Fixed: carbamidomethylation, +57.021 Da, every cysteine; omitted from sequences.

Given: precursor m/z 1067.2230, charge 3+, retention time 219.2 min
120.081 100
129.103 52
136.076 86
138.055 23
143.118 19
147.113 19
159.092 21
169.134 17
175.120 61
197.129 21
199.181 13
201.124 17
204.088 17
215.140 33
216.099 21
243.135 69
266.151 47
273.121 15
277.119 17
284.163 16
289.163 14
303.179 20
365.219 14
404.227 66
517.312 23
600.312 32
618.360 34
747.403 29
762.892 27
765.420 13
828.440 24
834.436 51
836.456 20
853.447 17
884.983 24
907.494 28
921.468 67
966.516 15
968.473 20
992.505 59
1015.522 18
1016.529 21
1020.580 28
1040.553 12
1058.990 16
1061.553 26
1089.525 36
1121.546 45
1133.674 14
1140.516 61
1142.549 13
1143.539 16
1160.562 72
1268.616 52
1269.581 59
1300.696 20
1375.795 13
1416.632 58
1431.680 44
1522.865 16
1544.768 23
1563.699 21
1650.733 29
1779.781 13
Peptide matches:
1. SQGIAFEENIAPVSVIIYFEASSETLTQR (99%)
Modifications: none; Chemical formula: C143H223N35O48; Error: +12.1 ppm; Share of listed intensity explained: 54%; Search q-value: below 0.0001; From protein: adenylate kinase (101736367, A0A8R2C7G5); Neutral mass: 3198.647 Da
Explained peaks:
m/z 175.120: y1
m/z 303.179: y2
m/z 404.227: y3
m/z 517.312: y4
m/z 618.360: y5
m/z 747.403: y6
m/z 834.436: y7
m/z 921.468: y8
m/z 992.505: y9
m/z 1121.546: y10
m/z 1268.616: y11
m/z 1431.680: y12
m/z 1544.768: y13
m/z 216.099: b2
m/z 273.121: b3
m/z 1089.525: b10
m/z 1160.562: b11
m/z 1142.549: b11-18
m/z 1143.539: b11-17
m/z 169.134: internal PV-28
m/z 197.129: internal PV
m/z 215.140: internal TL
m/z 266.151: internal PVS-18
m/z 277.119: internal FE
m/z 284.163: internal PVS
m/z 120.081: Imm-F
m/z 136.076: Imm-Y

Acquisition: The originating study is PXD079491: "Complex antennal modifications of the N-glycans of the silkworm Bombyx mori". The sample is from Bombyx mori. Experimental condition: extract: HILIC glycopeptide enrichment, trypsin in-solution digest. The proteins underwent trypsin digestion. The spectra come from Q Exactive HF, and fragmentation was by HCD.